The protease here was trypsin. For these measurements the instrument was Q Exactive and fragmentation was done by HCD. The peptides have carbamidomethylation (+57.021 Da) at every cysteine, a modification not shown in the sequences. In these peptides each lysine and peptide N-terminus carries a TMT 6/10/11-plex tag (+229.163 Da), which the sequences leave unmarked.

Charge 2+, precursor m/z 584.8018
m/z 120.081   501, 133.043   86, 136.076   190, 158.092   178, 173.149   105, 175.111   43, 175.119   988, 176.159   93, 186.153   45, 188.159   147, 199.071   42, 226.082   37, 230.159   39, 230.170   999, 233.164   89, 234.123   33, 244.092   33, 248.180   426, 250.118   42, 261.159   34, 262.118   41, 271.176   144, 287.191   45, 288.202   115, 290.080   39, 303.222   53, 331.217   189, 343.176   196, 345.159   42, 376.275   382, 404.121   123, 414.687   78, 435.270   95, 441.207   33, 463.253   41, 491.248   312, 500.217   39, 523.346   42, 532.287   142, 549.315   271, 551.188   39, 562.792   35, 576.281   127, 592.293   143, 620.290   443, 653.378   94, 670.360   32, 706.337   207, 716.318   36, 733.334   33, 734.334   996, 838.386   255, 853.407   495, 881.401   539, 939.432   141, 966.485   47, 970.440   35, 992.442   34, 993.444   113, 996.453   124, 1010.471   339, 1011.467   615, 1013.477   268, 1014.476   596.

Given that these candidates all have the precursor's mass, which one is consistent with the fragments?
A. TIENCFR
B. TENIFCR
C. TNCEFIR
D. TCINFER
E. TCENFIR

The answer is E. Counting the matched b and y ions gives 3 for A, 3 for B, 7 for C, 4 for D and 10 for E.

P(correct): 0.99
Annotated peaks:
175.119: y1
288.202: y2
435.270: y3
549.315: y4
838.386: y6
331.217: b1
491.248: b2
620.290: b3
734.334: b4
881.401: b5
158.092: y1-17
271.176: y2-17
532.287: y4-17
716.318: b4-18
303.222: a1
463.253: a2
592.293: a3
706.337: a4
853.407: a5
226.082: internal EN-18
233.164: internal FI-28
234.123: internal NF-28
244.092: internal EN
261.159: internal FI
262.118: internal NF
290.080: internal CE
404.121: internal CEN
551.188: internal CENF
120.081: imm F
133.043: imm C(cam)
230.170: whole tag